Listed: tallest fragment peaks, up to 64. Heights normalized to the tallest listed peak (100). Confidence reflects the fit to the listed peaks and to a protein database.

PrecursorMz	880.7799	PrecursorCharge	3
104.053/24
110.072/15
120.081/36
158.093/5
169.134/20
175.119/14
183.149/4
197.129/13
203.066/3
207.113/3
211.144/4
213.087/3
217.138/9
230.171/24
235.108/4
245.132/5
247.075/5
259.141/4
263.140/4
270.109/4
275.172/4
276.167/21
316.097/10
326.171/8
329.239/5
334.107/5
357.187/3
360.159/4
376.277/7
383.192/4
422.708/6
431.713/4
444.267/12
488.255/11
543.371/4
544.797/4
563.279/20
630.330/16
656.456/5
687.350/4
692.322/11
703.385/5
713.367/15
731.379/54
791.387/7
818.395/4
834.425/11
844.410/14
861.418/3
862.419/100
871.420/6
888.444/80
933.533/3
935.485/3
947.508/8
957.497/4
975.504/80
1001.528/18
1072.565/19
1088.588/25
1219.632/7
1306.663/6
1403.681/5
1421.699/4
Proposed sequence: (tmt)-VDGETMIIMDSFALPVEGTETR 0.99
Calculated monoisotopic mass: 2639.3025 Da | Backbone bonds with an ion: 18 of 21 | Protein: COP9 signalosome complex subunit 5 (Cops5, O35864) | Measured neutral mass: 2639.318 Da | Stretches of unproven order: G3-E4, G18-E20
Ions assigned:
104.053	M immonium
120.081	F immonium
158.093	y1-17
169.134	internal-PV-28
175.119	y1
183.149	internal-LP-28
197.129	internal-PV
203.066	internal-DS
207.113	internal-SF-28
211.144	internal-LP
217.138	internal-MI-28
230.171	whole tag
235.108	internal-SF
245.132	internal-MI
247.075	internal-MD
259.141	y2-17
276.167	y2
316.097	internal-MDS-18
326.171	internal-PVE
329.239	b1
334.107	internal-MDS
360.159	internal-IMD
383.192	internal-PVEG
444.267	b2
563.279	y5
630.330	b4
692.322	y6
703.385	a5
713.367	b5-18
731.379	b5
791.387	y7
834.425	a6
844.410	b6-18
862.419	b6
871.420	y8-17
888.444	y8
947.508	a7
957.497	b7-18
975.504	b7
1001.528	y9
1072.565	y10
1088.588	b8
1219.632	b9
1306.663	y12
1403.681	b11-18
1421.699	b11

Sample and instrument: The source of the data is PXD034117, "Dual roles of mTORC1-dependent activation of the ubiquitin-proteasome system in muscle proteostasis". Sample origin: Mus musculus. Recorded for this sample: material: skeletal muscle. Digested with trypsin. For these measurements the instrument was Q Exactive HF.